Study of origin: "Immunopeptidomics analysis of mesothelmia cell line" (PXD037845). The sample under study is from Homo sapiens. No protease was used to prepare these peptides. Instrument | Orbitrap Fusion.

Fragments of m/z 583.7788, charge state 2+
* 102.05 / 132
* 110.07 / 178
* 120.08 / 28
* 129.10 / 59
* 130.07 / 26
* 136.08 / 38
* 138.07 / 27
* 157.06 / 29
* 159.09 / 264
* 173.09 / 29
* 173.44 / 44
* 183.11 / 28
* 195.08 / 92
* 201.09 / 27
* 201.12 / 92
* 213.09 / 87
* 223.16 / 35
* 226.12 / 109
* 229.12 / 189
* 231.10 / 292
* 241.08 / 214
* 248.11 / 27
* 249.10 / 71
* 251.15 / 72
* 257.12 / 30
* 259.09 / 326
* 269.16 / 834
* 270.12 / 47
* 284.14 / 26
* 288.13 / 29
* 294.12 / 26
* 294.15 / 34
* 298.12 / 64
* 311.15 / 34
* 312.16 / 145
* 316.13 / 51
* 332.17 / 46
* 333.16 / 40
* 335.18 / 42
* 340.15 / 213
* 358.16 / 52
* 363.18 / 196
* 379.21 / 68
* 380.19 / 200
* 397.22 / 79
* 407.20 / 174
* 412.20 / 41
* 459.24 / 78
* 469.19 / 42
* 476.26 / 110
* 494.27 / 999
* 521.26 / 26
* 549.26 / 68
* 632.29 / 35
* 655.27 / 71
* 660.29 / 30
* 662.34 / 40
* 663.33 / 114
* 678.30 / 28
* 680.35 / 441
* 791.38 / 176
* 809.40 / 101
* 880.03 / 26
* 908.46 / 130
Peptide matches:
- EEVEWPQHL (prob. 99%)
Calculated mass: 1165.5404 Da
Precursor mass error: +2.3 ppm
Intensity explained: 80%
Protein: Zinc finger protein 467 (ZNF467, Q7Z7K2)
Measured neutral mass: 1165.543 Da
Fragment ions:
* 102.05 / 132 a_1+
* 110.07 / 178 imm. H
* 120.08 / 28 unknown
* 129.10 / 59 unknown
* 130.07 / 26 unknown
* 136.08 / 38 unknown
* 138.07 / 27 unknown
* 157.06 / 29 unknown
* 159.09 / 264 imm. W
* 173.09 / 29 unknown
* 173.44 / 44 unknown
* 183.11 / 28 unknown
* 195.08 / 92 unknown
* 201.09 / 27 unknown
* 201.12 / 92 EV-CO internal
* 213.09 / 87 unknown
* 223.16 / 35 unknown
* 226.12 / 109 PQ internal
* 229.12 / 189 EV internal
* 231.10 / 292 a_2+
* 241.08 / 214 b_2-H2O+
* 248.11 / 27 unknown
* 249.10 / 71 unknown
* 251.15 / 72 y_2-H2O+
* 257.12 / 30 unknown
* 259.09 / 326 b_2+
* 269.16 / 834 y_2+
* 270.12 / 47 unknown
* 284.14 / 26 WP internal
* 288.13 / 29 EW-CO internal
* 294.12 / 26 unknown
* 294.15 / 34 unknown
* 298.12 / 64 EW-H2O internal
* 311.15 / 34 unknown
* 312.16 / 145 unknown
* 316.13 / 51 EW internal
* 332.17 / 46 y_5-NH3++
* 333.16 / 40 unknown
* 335.18 / 42 unknown
* 340.15 / 213 b_3-H2O+
* 358.16 / 52 b_3+
* 363.18 / 196 PQH internal
* 379.21 / 68 y_3-H2O+
* 380.19 / 200 y_3-NH3+
* 397.22 / 79 y_3+
* 407.20 / 174 unknown
* 412.20 / 41 WPQ internal
* 459.24 / 78 unknown
* 469.19 / 42 b_4-H2O+
* 476.26 / 110 y_4-H2O+
* 494.27 / 999 y_4+
* 521.26 / 26 unknown
* 549.26 / 68 WPQH internal
* 632.29 / 35 unknown
* 655.27 / 71 b_5-H2O+
* 660.29 / 30 unknown
* 662.34 / 40 unknown
* 663.33 / 114 y_5-NH3+
* 678.30 / 28 unknown
* 680.35 / 441 y_5+
* 791.38 / 176 y_6-H2O+
* 809.40 / 101 y_6+
* 880.03 / 26 unknown
* 908.46 / 130 y_7+